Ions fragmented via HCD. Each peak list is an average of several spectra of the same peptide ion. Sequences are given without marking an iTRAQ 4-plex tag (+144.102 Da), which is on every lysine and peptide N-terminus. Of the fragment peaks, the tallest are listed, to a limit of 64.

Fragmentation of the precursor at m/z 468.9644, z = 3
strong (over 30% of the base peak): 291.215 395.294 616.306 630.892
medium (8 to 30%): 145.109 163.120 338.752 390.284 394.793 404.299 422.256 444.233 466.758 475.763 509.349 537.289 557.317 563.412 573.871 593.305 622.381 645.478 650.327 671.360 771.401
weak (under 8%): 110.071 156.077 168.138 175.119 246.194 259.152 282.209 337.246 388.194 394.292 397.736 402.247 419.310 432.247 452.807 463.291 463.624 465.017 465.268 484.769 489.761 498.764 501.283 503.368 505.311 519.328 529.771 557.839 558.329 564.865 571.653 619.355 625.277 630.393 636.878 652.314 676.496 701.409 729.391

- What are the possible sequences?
  NELDIIKK (0.99)

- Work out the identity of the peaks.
  - 395.294: y4++
- 616.306: b4+
- 291.215: y1+
- 563.412: y2+
- 509.349: y6++
- 145.109: cleaved tag
- 573.871: y7++
- 338.752: y3++
- 452.807: y5++
- 676.496: y3+
- 388.194: b2+
- 564.865: y7-H2O++
- 501.283: b3+
- 259.152: b1+
- 557.839: b7++
- 463.624: p-NH3+++ M+1
- 463.291: p-NH3+++
- 729.391: b5+
- 282.209: y2++

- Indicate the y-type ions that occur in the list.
  y1, y2, y3, y4, y5, y6 and y7.

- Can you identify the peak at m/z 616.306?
  The signal at m/z 616.306 corresponds to b4+, namely the first 4 residues (NELD), charge 1+.